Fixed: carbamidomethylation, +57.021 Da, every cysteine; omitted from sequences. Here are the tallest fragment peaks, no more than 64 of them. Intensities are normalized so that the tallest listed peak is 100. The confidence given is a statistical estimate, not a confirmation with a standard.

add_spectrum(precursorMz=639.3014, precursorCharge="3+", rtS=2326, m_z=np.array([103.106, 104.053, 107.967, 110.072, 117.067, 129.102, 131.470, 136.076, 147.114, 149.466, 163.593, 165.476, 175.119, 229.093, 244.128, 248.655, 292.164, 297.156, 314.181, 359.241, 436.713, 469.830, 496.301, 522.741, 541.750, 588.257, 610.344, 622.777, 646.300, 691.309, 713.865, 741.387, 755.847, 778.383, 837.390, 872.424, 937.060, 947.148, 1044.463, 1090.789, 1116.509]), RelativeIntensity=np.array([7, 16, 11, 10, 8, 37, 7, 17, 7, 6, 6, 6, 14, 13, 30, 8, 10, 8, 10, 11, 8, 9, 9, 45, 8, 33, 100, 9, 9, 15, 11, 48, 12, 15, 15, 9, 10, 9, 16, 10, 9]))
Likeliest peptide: SGVYKHEAGDMMGGHAIR (99%)
Mods: none
Calculated monoisotopic mass: 1914.8829 Da
Explained intensity: 65%
Cleavages seen: 10 of 17
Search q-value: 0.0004
From protein: Cathepsin B (Ctsb, P10605)
Organism: Mus musculus
Fragment assignments: 175.119 is y1, 359.241 is y3, 496.301 is y4, 248.655 is y4^2, 610.344 is y6, 741.387 is y7, 622.777 is y12^2, 691.309 is y13^2, 244.128 is b3, 872.424 is b8, 436.713 is b8^2, 1044.463 is b10, 522.741 is b10^2, 588.257 is b11^2, 297.156 is y6-17^2, 117.067 is a2, 292.164 is internal YK, 104.053 is Imm-M, 110.072 is Imm-H, 136.076 is Imm-Y

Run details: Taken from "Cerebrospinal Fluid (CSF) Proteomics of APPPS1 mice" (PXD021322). The analysed material came from Mus musculus. Sample conditions: material: cerebrospinal fluid; time: adult. Proteins were subjected to digestion with trypsin. MS/MS on Q Exactive, fragmentation by HCD.